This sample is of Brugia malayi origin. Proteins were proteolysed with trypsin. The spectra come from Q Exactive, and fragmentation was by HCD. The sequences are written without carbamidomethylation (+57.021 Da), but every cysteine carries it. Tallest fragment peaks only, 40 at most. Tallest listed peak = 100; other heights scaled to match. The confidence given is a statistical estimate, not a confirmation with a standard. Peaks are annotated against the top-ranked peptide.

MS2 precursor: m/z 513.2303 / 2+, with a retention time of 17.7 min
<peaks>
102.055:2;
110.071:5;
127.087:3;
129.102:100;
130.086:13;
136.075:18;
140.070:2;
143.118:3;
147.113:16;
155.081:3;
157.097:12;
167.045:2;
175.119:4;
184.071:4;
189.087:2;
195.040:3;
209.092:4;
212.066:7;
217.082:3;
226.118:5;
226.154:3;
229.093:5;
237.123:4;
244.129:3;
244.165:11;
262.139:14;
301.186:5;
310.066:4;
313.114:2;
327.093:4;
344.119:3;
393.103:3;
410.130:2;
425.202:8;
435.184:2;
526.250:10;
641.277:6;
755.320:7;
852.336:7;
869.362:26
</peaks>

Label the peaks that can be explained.
147.113 [y1+] | 262.139 [y2+] | 425.202 [y3+] | 526.250 [y4+] | 641.277 [y5+] | 755.320 [y6+] | 869.362 [y7+] | 435.184 [y7++] | 157.097 [b2+] | 130.086 [y1-NH3+] | 244.129 [y2-H2O+] | 852.336 [y7-NH3+] | 129.102 [a2+] | 189.087 [DT-CO internal] | 217.082 [DT internal] | 229.093 [NN internal] | 344.119 [NND internal] | 136.075 [immonium Y]

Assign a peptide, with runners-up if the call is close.
#1 GVNNDTYDK 99%

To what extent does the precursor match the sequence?
Calculated m/z: 513.2304; error: -0.1 ppm.

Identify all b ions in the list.
b2.

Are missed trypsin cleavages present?
Count: 0.